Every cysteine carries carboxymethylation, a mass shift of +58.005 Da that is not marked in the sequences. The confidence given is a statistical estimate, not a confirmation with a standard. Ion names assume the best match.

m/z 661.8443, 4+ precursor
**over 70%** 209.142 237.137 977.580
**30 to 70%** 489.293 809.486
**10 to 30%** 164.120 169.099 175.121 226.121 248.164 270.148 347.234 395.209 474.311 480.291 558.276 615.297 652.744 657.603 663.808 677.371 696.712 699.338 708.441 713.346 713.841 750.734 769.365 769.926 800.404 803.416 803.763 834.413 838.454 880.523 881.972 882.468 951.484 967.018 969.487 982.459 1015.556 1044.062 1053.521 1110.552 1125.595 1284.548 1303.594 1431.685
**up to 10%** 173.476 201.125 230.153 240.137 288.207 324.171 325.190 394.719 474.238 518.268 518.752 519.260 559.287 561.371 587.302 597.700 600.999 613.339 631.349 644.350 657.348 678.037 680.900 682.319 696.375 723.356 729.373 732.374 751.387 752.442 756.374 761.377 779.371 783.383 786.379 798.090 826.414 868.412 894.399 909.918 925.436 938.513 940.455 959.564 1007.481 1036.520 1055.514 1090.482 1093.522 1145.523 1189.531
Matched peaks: [(248.164, "y2 +TK"), (347.234, "y3 +V"), (561.371, "y5 +TI"), (708.441, "y6 +F"), (809.486, "y7 +T"), (880.523, "y8 +A"), (977.580, "y9 +P"), (489.293, "y9^2"), (769.926, "y14^2"), (838.454, "y15^2 +H"), (881.972, "y16^2 +S"), (938.513, "y17^2 +L"), (967.018, "y18^2 +G"), (1015.556, "y19^2 +P"), (677.371, "y19^3"), (1044.062, "y20^2 +G"), (696.375, "y20^3"), (1125.595, "y21^2 +Y"), (750.734, "y21^3"), (803.416, "y23^3 +SA"), (237.137, "b2 +HV"), (324.171, "b3 +S"), (395.209, "b4 +A"), (558.276, "b5 +Y"), (615.297, "b6 +G"), (769.365, "b8 +PG"), (882.468, "b9 +L"), (969.487, "b10 +S"), (663.808, "b13^2 +HGM[Dioxidation]"), (713.346, "b14^2 +V"), (834.413, "b16^2 +NK"), (230.153, "y2-18"), (959.564, "y9-18"), (480.291, "y9-18^2"), (951.484, "b10-18"), (209.142, "a2"), (587.302, "a6"), (657.348, "precursor-18^4"), (657.603, "precursor-17^4"), (169.099, "internal PA"), (201.125, "internal LS"), (270.148, "internal PAT"), (325.190, "internal GPGL"), (518.268, "internal PATFT"), (631.349, "internal PATFTI"), (696.712, "y20^3 isotope"), (713.841, "b14^2 isotope")]
Putative peptide: HVSAYGPGLSHGM[Dioxidation]VNKPATFTIVTK - probable
Elemental formula: C118H186N32O35S
Precursor mass error: +0.1 ppm
Matched intensity: 67%
Neutral mass: 2643.348 Da
Order not fixed by the main ion series: H1-V2, G12-M13, N15-K16, T21-I22, T24-K25

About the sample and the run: Source organism: Sus scrofa. The sample: material: small intestinal submucosa; treatment: decellularized (commercial). The digest was prepared with trypsin. The mass spectrometer used for acquisition was Orbitrap Fusion.